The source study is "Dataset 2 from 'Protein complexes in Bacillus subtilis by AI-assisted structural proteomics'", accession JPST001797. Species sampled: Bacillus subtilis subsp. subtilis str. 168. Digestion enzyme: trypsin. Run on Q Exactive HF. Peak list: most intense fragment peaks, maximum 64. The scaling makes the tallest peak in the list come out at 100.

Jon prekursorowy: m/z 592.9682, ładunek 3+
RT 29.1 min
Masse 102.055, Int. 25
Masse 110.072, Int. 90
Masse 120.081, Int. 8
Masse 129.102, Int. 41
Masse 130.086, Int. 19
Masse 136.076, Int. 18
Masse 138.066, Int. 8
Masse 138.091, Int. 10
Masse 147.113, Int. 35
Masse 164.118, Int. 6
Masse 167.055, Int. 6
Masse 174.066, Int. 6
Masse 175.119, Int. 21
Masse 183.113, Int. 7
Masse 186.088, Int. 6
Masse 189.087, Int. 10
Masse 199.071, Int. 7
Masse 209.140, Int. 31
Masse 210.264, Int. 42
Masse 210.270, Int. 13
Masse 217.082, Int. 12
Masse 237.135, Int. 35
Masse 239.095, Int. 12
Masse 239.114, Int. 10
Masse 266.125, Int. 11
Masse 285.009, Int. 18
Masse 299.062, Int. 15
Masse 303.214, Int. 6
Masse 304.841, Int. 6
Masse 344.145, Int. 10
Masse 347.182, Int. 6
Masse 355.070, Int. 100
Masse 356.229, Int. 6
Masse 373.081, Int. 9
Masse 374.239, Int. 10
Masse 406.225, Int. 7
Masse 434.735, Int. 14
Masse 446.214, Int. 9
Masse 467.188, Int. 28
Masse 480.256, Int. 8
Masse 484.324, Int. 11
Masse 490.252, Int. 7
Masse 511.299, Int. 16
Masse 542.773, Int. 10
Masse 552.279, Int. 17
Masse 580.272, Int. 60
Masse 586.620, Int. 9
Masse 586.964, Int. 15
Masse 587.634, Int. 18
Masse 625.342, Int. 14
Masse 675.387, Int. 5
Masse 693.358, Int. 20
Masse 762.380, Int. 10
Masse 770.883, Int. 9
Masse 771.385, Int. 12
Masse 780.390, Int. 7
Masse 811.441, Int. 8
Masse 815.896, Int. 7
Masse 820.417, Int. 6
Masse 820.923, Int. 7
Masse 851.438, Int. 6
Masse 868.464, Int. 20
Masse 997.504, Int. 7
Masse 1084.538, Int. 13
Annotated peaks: H immonium 110.07; b5 580.27; y1-H2O 129.10; b2 237.14; y1 147.11; a2 209.14; b4 467.19; E immonium 102.06; y8 868.46; b6 693.36; y1-NH3 130.09; a5 552.28; y4 511.30; p-H2O³⁺ 586.96; y5 625.34; y8²⁺ 434.74; y10 1084.54; y14²⁺ iso1 771.39; internal SE 217.08; internal HQ 266.13; b7-H2O 762.38; y10²⁺ 542.77; y3 374.24; internal DDL 344.15; internal SE-CO 189.09; y14²⁺ 770.88; b8-H2O²⁺ 446.21; y7 811.44; internal SE-H2O 199.07; b15²⁺ 815.90; y9 997.50; b7 780.39; y9-H2O²⁺ 490.25; y7²⁺ 406.23; y15²⁺ iso1 820.92; y3-H2O 356.23; y8-NH3 851.44; y15²⁺ 820.42; b6²⁺ 347.18
Peptide: HVDDLLSEGSVNHQVK
Certainty: almost certain
PTMs: none | Formula: C75H121N23O27 | Calculated monoisotopic mass: 1775.8802 Da | Explained intensity: 64% | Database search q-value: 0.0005 | From protein: Adenine deaminase (adeC, P39761) | Residues: 273-288 | Residues whose order the peaks leave open: S10-V11, Q14-V15